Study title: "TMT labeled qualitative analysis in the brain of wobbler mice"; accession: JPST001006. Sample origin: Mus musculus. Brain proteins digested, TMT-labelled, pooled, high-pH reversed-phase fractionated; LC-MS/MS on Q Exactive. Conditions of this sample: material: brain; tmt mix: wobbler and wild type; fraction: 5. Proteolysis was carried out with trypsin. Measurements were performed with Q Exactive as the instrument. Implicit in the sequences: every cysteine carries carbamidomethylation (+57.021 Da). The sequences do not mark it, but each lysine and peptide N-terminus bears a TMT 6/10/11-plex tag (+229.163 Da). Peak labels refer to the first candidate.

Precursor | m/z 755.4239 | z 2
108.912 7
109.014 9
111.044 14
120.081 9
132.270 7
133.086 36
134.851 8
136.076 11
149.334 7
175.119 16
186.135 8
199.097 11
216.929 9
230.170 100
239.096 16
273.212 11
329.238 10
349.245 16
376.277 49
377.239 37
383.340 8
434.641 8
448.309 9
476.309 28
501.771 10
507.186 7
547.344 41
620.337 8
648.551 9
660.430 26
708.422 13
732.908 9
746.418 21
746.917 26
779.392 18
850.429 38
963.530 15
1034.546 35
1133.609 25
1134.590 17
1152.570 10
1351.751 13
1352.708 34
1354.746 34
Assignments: 376.277: y1 +K, 779.392: y4 +CNE, 850.429: y5 +A, 1034.546: y7 +AL, 1133.609: y8 +V, 377.239: b1 +F, 476.309: b2 +V, 547.344: b3 +A, 660.430: b4 +L, 1134.590: b8, 349.245: a1, 448.309: a2, 746.418: p-H2O^2+, 746.917: p-NH3^2+, 120.081: immonium F, 230.170: whole tag
Possible peptides:
1) FVALACNEK - confident, 99%
Elemental formula: C62[13C]8H114N14[15N]2O18S
Mass error: -6.2 ppm
Bond coverage: 6 of 8
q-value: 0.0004
Species: Mus musculus